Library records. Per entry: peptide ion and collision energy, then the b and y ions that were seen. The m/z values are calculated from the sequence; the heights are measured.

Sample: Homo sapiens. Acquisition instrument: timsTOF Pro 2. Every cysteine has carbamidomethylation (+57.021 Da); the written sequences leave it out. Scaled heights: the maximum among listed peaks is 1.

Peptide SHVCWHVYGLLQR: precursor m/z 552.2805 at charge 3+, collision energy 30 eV
m/z:225.098; rel_int:0.389; assignment:b2 / m/z:303.178; rel_int:0.136; assignment:y2 / m/z:324.167; rel_int:0.152; assignment:b3 / m/z:404.171; rel_int:0.245; assignment:b6²⁺ / m/z:416.262; rel_int:0.177; assignment:y3 / m/z:453.706; rel_int:0.144; assignment:b7²⁺ / m/z:484.197; rel_int:0.242; assignment:b4 / m/z:493.283; rel_int:0.268; assignment:y8²⁺ /
m/z:529.346; rel_int:0.101; assignment:y4 / m/z:535.237; rel_int:0.190; assignment:b8²⁺ / m/z:586.322; rel_int:0.180; assignment:y9²⁺ / m/z:586.367; rel_int:0.309; assignment:y5 / m/z:620.290; rel_int:0.261; assignment:b10²⁺ / m/z:666.338; rel_int:0.471; assignment:y10²⁺ / m/z:670.277; rel_int:0.118; assignment:b5 / m/z:676.832; rel_int:0.136; assignment:b11²⁺ /
m/z:715.872; rel_int:0.160; assignment:y11²⁺ / m/z:749.430; rel_int:1.000; assignment:y6 / m/z:807.336; rel_int:0.134; assignment:b6 / m/z:848.499; rel_int:0.462; assignment:y7 / m/z:906.404; rel_int:0.108; assignment:b7 / m/z:985.558; rel_int:0.111; assignment:y8 / m/z:1171.637; rel_int:0.127; assignment:y9

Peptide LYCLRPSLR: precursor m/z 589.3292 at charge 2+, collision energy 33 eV
m/z:175.119; rel_int:0.696; assignment:y1 / m/z:288.203; rel_int:0.407; assignment:y2 / m/z:437.185; rel_int:0.534; assignment:b3 / m/z:472.288; rel_int:1.000; assignment:y4 / m/z:628.389; rel_int:0.333; assignment:y5 / m/z:706.370; rel_int:0.892; assignment:b5 / m/z:890.455; rel_int:0.167; assignment:b7 / m/z:901.504; rel_int:0.265; assignment:y7 /
m/z:1003.539; rel_int:0.127; assignment:b8 / m/z:1064.567; rel_int:0.495; assignment:y8

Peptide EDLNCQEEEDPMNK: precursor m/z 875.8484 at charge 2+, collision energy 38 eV
m/z:245.077; rel_int:0.694; assignment:b2 / m/z:261.156; rel_int:0.578; assignment:y2 / m/z:358.161; rel_int:0.705; assignment:b3 / m/z:392.196; rel_int:0.324; assignment:y3 / m/z:472.204; rel_int:0.509; assignment:b4 / m/z:489.249; rel_int:1.000; assignment:y4 / m/z:604.276; rel_int:0.971; assignment:y5 / m/z:632.234; rel_int:0.260; assignment:b5 /
m/z:733.319; rel_int:0.197; assignment:y6 / m/z:760.293; rel_int:0.306; assignment:b6 / m/z:862.361; rel_int:0.526; assignment:y7 / m/z:889.336; rel_int:0.844; assignment:b7 / m/z:991.404; rel_int:0.387; assignment:y8 / m/z:1018.378; rel_int:0.353; assignment:b8 / m/z:1119.462; rel_int:0.538; assignment:y9 / m/z:1147.421; rel_int:0.376; assignment:b9 /
m/z:1262.448; rel_int:0.515; assignment:b10 / m/z:1279.493; rel_int:0.428; assignment:y10 / m/z:1393.536; rel_int:0.295; assignment:y11 / m/z:1506.620; rel_int:0.202; assignment:y12

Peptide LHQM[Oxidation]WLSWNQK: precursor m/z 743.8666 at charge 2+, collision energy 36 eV
m/z:251.150; rel_int:1.000; assignment:b2 / m/z:275.171; rel_int:0.974; assignment:y2 / m/z:379.209; rel_int:0.821; assignment:b3 / m/z:389.214; rel_int:0.821; assignment:y3 / m/z:575.294; rel_int:0.364; assignment:y4 / m/z:662.326; rel_int:0.848; assignment:y5 / m/z:712.324; rel_int:0.702; assignment:b5 / m/z:775.410; rel_int:0.358; assignment:y6 /
m/z:825.408; rel_int:0.569; assignment:b6 / m/z:912.440; rel_int:0.556; assignment:b7 / m/z:961.489; rel_int:0.364; assignment:y7 / m/z:1098.519; rel_int:0.358; assignment:b8 / m/z:1108.524; rel_int:0.675; assignment:y8 / m/z:1236.583; rel_int:0.530; assignment:y9 / m/z:1340.620; rel_int:0.292; assignment:b10

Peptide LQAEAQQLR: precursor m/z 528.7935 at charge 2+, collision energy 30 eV
m/z:242.150; rel_int:0.248; assignment:b2 / m/z:313.187; rel_int:0.184; assignment:b3 / m/z:416.262; rel_int:0.286; assignment:y3 / m/z:544.320; rel_int:0.193; assignment:y4 / m/z:615.357; rel_int:0.271; assignment:y5 / m/z:744.400; rel_int:0.390; assignment:y6 / m/z:815.437; rel_int:1.000; assignment:y7 / m/z:943.496; rel_int:0.055; assignment:y8

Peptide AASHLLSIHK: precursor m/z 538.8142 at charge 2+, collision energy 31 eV
m/z:147.113; rel_int:0.067; assignment:y1 / m/z:367.172; rel_int:0.504; assignment:b4 / m/z:480.257; rel_int:0.881; assignment:b5 / m/z:484.288; rel_int:0.748; assignment:y4 / m/z:593.341; rel_int:0.719; assignment:b6 / m/z:597.372; rel_int:1.000; assignment:y5 / m/z:680.373; rel_int:0.481; assignment:b7 / m/z:710.456; rel_int:0.148; assignment:y6 /
m/z:847.515; rel_int:0.593; assignment:y7 / m/z:930.516; rel_int:0.304; assignment:b9 / m/z:934.547; rel_int:0.067; assignment:y8

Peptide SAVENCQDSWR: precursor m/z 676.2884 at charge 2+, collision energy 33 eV
m/z:258.145; rel_int:0.427; assignment:b3 / m/z:361.198; rel_int:0.687; assignment:y2 / m/z:387.187; rel_int:0.530; assignment:b4 / m/z:448.230; rel_int:0.530; assignment:y3 / m/z:501.230; rel_int:0.357; assignment:b5 / m/z:563.257; rel_int:0.822; assignment:y4 / m/z:661.261; rel_int:0.227; assignment:b6 / m/z:691.316; rel_int:0.292; assignment:y5 /
m/z:789.320; rel_int:0.395; assignment:b7 / m/z:851.346; rel_int:1.000; assignment:y6 / m/z:965.389; rel_int:0.681; assignment:y7 / m/z:991.379; rel_int:0.395; assignment:b9 / m/z:1094.432; rel_int:0.411; assignment:y8 / m/z:1193.500; rel_int:0.524; assignment:y9

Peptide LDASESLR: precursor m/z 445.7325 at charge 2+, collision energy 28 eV
m/z:300.155; rel_int:0.472; assignment:b3 / m/z:375.235; rel_int:0.792; assignment:y3 / m/z:387.187; rel_int:0.313; assignment:b4 / m/z:504.278; rel_int:0.204; assignment:y4 / m/z:591.310; rel_int:0.272; assignment:y5 / m/z:662.347; rel_int:1.000; assignment:y6 / m/z:777.374; rel_int:0.924; assignment:y7

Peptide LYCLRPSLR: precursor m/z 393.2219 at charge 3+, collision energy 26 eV
m/z:314.698; rel_int:0.633; assignment:y5²⁺ / m/z:371.240; rel_int:0.524; assignment:y6²⁺ / m/z:375.235; rel_int:0.127; assignment:y3 / m/z:402.215; rel_int:0.034; assignment:b6²⁺ / m/z:451.255; rel_int:1.000; assignment:y7²⁺ / m/z:472.288; rel_int:0.858; assignment:y4 / m/z:502.273; rel_int:0.438; assignment:b8²⁺ / m/z:532.787; rel_int:0.940; assignment:y8²⁺ /
m/z:628.389; rel_int:0.311; assignment:y5 / m/z:890.455; rel_int:0.198; assignment:b7

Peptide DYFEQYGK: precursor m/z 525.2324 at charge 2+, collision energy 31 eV
m/z:279.098; rel_int:0.549; assignment:b2 / m/z:367.198; rel_int:0.726; assignment:y3 / m/z:495.256; rel_int:0.476; assignment:y4 / m/z:555.209; rel_int:0.476; assignment:b4 / m/z:624.299; rel_int:0.988; assignment:y5 / m/z:771.367; rel_int:1.000; assignment:y6

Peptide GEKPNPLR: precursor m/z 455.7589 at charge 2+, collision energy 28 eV
m/z:315.166; rel_int:0.137; assignment:b3 / m/z:385.256; rel_int:0.297; assignment:y3 / m/z:412.219; rel_int:0.290; assignment:b4 / m/z:499.299; rel_int:0.333; assignment:y4 / m/z:596.352; rel_int:1.000; assignment:y5 / m/z:623.315; rel_int:0.256; assignment:b6 / m/z:724.446; rel_int:0.175; assignment:y6